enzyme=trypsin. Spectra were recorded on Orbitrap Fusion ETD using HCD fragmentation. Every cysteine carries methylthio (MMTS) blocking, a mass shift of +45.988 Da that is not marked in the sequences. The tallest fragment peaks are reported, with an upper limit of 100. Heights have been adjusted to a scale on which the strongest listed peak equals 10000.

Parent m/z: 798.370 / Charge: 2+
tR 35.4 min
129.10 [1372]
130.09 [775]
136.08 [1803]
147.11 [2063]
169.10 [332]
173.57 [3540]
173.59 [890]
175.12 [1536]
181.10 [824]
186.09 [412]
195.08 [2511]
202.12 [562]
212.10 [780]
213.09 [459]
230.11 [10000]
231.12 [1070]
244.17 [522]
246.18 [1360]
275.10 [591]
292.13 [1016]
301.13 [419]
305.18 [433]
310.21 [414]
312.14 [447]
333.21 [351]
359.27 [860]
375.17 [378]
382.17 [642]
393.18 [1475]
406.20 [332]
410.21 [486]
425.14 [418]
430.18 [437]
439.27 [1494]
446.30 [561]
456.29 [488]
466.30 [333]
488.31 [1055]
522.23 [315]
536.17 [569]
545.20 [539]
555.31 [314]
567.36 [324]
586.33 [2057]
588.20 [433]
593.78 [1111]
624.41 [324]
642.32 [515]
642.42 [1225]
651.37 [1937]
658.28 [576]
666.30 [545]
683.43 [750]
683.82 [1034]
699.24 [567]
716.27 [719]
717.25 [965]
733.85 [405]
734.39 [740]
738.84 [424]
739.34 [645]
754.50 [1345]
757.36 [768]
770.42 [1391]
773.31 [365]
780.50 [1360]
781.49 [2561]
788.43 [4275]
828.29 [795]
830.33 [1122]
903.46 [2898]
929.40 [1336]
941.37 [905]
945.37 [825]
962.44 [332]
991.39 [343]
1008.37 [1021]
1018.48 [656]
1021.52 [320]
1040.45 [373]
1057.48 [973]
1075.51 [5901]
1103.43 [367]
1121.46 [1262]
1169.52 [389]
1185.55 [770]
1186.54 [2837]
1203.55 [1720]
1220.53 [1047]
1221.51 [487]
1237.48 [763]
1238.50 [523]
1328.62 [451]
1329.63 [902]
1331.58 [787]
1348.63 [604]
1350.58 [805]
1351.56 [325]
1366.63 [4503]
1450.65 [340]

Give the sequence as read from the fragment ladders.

The precursor ion (m/z 798.370, charge 2+) has a neutral mass of 1594.725 Da.

y ions: C-terminus first, starting mass water plus a proton (19.018):
y1 147.11: +128.09 = K
y2 246.18: +99.07 = V
y3 359.27: +113.09 = L/I
y4 488.31: +129.04 = E
y5 651.37: +163.06 = Y
y6 788.43: +137.06 = H
y7 903.46: +115.03 = a mass that would fit D
y8 1018.48: +115.02 = D
y9 1075.51: +57.03 = G
y11 1366.63: +291.12 = a gap (could be Q + Y, in either order)
Taking the last y ion from MH+ leaves 229.10 = a gap (could be Q + T, in either order)

From the N-terminus, the b series, with one proton (1.007) as its origin:
b2 230.11: +229.10 = a gap (could be Q + T, in either order)
b3 393.18: +163.07 = Y
b 945.37: +552.19 = an unread stretch
b 1237.48: +292.11 = a gap (could be E + Y, in either order)
What is left from the last b ion to MH+ less water: 340.24 = an unread stretch

Between the cleavages of b 393.18 and y 1075.51, by the precursor mass: 128.05 = Q

Combined: [229.10]YQGD[115.03]HYELVK. These steps give only the mass of each gap. L stands for leucine or isoleucine, which have the same mass.

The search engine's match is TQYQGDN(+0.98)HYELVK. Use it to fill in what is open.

229.10 = TQ (calculated 229.106)
115.03 = N(+0.98) (calculated 115.027)
Its calculated mass is 1594.726 Da, and the precursor gives 1594.725.

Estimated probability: 0.99
Peaks accounted for: 129.10: y1-H2O+, 130.09: y1-NH3+, 136.08: imm. Y, 147.11: y1+, 186.09: internal QG, 202.12: a2+, 212.10: b2-H2O+, 213.09: b2-NH3+, 230.11: b2+, 246.18: y2+, 292.13: internal QY, 301.13: internal HY, 359.27: y3+, 375.17: b3-H2O+, 393.18: b3+, 406.20: internal YEL, 488.31: y4+, 545.20: internal N(+0.98)HYE, 593.78: y10-NH3++, 651.37: y5+, 683.82: y11++, 738.84: y12-H2O++, 739.34: y12-NH3++, 770.42: y6-H2O+, 788.43: y6+, 903.46: y7+, 945.37: b8+, 1018.48: y8+, 1075.51: y9+, 1185.55: y10-H2O+, 1186.54: y10-NH3+, 1237.48: b10+, 1366.63: y11+